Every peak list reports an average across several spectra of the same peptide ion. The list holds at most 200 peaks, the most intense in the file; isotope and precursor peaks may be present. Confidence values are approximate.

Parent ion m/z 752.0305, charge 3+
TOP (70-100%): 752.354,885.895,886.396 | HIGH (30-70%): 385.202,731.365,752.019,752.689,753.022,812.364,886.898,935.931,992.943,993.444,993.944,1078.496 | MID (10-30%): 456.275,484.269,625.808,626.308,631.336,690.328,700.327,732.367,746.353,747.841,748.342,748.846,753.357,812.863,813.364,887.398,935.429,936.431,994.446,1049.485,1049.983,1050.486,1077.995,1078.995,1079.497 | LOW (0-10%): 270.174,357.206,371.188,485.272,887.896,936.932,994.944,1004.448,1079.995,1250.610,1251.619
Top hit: VGLDVFEDEPYMKPGLADMK
ID confidence: confident, 99%
Mods: none
Molecular formula: C101H156N22O32S2
Calculated monoisotopic mass: 2253.0697 Da
Cleavages seen: 10 of 19
Residues the ladder does not order: P10-K13, P14-K20
Identified fragments:
b3 270.17
a4 357.21
b4 385.20
a5 456.28
b5 484.27
b5 isotope 485.27
y11^2+ 625.81
y11^2+ isotope 626.31
b6 631.34
y12^2+ 690.33
y7 731.37
y7 isotope 732.37
y13^2+ 747.84
y13^2+ isotope 748.34
y13^2+ 2nd isotope 748.85
parent^3+ 752.02
parent^3+ isotope 752.35
parent^3+ 2nd isotope 752.69
parent^3+ 3rd isotope 753.02
y14^2+ 812.36
y14^2+ isotope 812.86
y14^2+ 2nd isotope 813.36
y15^2+ 885.90
y15^2+ isotope 886.40
y15^2+ 2nd isotope 886.90
y15^2+ 3rd isotope 887.40
y16^2+ 935.43
y16^2+ isotope 935.93
y16^2+ 2nd isotope 936.43
y16^2+ 3rd isotope 936.93
y17^2+ 992.94
y17^2+ isotope 993.44
y17^2+ 2nd isotope 993.94
y17^2+ 3rd isotope 994.45
b9 1004.45
y18^2+ 1049.49
y18^2+ isotope 1049.98
y18^2+ 2nd isotope 1050.49
y19^2+ 1078.00
y19^2+ isotope 1078.50
y19^2+ 2nd isotope 1079.00
y19^2+ 3rd isotope 1079.50
y11 1250.61
y11 isotope 1251.62

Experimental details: The sample was obtained from Zea mays. Acquired with CID fragmentation.